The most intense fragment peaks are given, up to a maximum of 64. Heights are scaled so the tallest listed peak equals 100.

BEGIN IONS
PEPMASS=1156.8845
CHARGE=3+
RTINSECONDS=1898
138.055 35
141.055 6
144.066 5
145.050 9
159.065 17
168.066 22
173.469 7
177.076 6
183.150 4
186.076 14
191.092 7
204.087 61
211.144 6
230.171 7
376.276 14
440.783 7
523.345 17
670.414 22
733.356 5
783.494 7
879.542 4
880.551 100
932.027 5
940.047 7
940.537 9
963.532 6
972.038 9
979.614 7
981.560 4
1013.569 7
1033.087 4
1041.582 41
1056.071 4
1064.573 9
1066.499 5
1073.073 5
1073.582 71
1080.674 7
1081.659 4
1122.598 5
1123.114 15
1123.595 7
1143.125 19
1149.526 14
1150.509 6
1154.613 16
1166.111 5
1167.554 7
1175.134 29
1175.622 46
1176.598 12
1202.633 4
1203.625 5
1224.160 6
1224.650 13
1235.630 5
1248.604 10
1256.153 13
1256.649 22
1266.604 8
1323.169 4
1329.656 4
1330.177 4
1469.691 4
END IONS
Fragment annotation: y1 = 376.276, y2 = 523.345, y3 = 670.414, y4 = 783.494, y5 = 880.551, y5^2 = 440.783, y6 = 979.614, y7 = 1080.674, b10-NH3 = 1256.649, HexNAc fragment oxonium = 138.055, HexNAc fragment oxonium = 144.066, HexNAc-2H2O oxonium = 168.066, HexNAc-H2O oxonium = 186.076, HexNAc oxonium = 204.087, Y0^2 = 972.038, Y1^2 = 1073.582, Y2^2 = 1175.134, Y3^2 = 1256.153, int(PL-CO) = 183.150, int(PL) = 211.144, intact tag = 230.171
Top hit: [+229.1629]-ANDSM[+15.9949]VTVPLFFK[+229.1629] plus an N-glycan near 1525 Da; its composition is open, taking the precursor as the M+1 isotope peak (highly likely, 90%)

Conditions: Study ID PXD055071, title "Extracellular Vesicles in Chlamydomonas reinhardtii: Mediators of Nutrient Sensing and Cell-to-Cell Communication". Sample from Chlamydomonas reinhardtii. The digesting enzyme was trypsin. How were the spectra acquired? On Orbitrap Fusion, using HCD.